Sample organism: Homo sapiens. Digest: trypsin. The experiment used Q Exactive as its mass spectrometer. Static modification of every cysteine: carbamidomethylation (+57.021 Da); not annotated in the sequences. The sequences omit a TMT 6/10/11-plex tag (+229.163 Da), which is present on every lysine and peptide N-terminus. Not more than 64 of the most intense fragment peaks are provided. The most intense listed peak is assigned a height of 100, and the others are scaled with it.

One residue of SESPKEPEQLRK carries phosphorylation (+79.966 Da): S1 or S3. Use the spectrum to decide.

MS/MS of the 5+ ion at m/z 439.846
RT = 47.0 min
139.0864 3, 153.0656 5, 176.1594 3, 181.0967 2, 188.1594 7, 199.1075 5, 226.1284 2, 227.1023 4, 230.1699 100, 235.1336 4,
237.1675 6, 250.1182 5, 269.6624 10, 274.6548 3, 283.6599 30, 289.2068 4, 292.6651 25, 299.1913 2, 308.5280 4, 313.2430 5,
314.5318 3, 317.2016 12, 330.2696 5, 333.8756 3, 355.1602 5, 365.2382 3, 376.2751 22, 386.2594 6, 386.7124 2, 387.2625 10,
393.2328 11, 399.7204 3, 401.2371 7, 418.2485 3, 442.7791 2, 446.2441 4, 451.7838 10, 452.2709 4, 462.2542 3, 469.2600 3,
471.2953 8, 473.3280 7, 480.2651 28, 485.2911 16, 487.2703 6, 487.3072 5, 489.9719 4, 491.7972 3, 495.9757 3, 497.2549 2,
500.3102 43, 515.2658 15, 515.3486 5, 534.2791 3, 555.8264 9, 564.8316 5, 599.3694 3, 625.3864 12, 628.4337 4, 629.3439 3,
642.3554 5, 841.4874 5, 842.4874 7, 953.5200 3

A modification at S3 accounts for b1 at 317.2016 and b2 at 446.2441, whereas one at S1 does not. Answer: S3 (SES[Phospho]PKEPEQLRK).

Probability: 99%
Matched peaks: 230.1699: tag ion, 289.2068: a1, 317.2016: b1, 333.8756: y6^3, 355.1602: int(PEQ), 376.2751: y1, 387.2625: y4^2, 418.2485: a2, 442.7791: y5-H2O^2, 446.2441: b2, 451.7838: y5^2, 485.2911: b5-H3PO4^2, 491.7972: y6-NH3^2, 495.9757: y8^3, 500.3102: y6^2, 515.2658: b3-H3PO4, 515.3486: y2-NH3, 534.2791: b5^2, 555.8264: y7-H2O^2, 564.8316: y7^2, 628.4337: y3-NH3